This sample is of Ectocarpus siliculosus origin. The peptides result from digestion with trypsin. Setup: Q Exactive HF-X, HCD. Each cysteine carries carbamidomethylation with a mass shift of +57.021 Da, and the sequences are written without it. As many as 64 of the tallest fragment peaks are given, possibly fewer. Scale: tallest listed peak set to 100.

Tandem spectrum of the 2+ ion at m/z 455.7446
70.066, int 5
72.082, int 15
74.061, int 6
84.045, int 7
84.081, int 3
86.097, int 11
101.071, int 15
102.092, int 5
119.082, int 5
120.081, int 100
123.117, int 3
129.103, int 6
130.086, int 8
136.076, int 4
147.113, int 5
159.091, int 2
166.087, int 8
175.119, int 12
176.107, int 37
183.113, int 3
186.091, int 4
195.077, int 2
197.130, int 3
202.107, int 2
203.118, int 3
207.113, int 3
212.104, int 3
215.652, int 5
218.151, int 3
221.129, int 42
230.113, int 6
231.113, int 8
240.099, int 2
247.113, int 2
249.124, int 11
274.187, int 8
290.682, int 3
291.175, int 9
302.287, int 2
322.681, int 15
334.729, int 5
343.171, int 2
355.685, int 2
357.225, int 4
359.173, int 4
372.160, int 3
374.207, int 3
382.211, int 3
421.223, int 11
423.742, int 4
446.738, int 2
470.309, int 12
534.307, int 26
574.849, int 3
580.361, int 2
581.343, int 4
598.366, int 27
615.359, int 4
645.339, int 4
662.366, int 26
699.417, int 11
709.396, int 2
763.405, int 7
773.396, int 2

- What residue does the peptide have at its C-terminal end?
  It is arginine (R).

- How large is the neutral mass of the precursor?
  It comes to 909.475 Da, via (m/z − 1.00728) × 2.

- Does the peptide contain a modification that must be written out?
  Yes. On the peptide: oxidation on M5.

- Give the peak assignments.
  175.119 y1+ +R
274.187 y2+ +V
421.223 y3+ +M[+15.9949]
534.307 y4+ +L
662.366 y5+ +Q
382.211 y6++ +T
249.124 b2+ +FT
357.225 y3-CH4SO+
470.309 y4-CH4SO+
598.366 y5-CH4SO+
645.339 y5-NH3+
699.417 y6-CH4SO+
231.113 b2-H2O+
359.173 b3-H2O+
221.129 a2+
446.738 prec-H2O++
212.104 internal TQ-H2O
230.113 internal TQ
247.113 internal M[+15.9949]V
72.082 imm V
74.061 imm T
84.045 imm Q-NH3
86.097 imm L/I
101.071 imm Q
120.081 imm F

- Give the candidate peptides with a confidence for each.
  FTQLM[+15.9949]VR
Match probability: 99%
Lower-ranked matches: none